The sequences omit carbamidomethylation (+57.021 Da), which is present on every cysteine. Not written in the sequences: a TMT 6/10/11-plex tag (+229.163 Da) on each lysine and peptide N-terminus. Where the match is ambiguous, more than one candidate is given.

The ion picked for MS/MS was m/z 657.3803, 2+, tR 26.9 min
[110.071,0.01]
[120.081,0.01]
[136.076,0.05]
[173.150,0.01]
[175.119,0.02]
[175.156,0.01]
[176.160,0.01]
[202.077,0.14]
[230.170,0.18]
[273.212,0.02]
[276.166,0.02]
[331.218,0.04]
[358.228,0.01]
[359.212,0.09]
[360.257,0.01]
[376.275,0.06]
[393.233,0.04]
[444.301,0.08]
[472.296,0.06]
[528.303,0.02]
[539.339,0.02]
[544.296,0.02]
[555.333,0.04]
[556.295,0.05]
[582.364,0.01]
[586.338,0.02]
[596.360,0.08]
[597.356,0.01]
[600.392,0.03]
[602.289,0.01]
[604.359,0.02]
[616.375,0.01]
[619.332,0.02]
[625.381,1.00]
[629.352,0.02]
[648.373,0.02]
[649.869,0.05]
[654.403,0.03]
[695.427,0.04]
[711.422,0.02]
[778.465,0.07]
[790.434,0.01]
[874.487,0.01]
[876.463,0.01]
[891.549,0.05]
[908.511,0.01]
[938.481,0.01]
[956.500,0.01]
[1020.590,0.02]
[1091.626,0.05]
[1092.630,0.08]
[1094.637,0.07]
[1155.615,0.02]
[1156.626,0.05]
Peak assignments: 136.076 [imm(Y)] | 230.170 [intact tag] | 331.218 [a1+] | 359.212 [b1+] | 376.275 [y1+] | 444.301 [a2+] | 472.296 [b2+] | 539.339 [y2+] | 555.333 [b3-CH4SO+] | 596.360 [y3+] | 619.332 [b3+] | 625.381 [parent-CH4SO++] | 648.373 [parent-H2O++] | 654.403 [b4-CH4SO+] | 695.427 [y4+] | 711.422 [b5-CH4SO+] | 778.465 [y5-CH4SO+] | 874.487 [b6-CH4SO+] | 891.549 [y6-CH4SO+] | 938.481 [b6+]
Call: EIM(ox)VGYK
ID confidence: 99%
Chemical formula: C54[13C]8H102N10[15N]2O16S | Theoretical neutral mass: 1312.7467 Da | Matched intensity: 68% | Cleavages seen: 6 of 6 | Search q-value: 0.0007 | Measured neutral mass: 1312.746 Da | Residues the ladder does not order: none

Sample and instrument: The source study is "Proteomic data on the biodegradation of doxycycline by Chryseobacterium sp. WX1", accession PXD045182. Sample from Chryseobacterium sp. P567. The sample: strain: WX1; material: cells; time: 24 h; medium: doxycycline degradation medium. Peptides were generated by digestion with trypsin. Measured on Orbitrap Exploris 480 (HCD).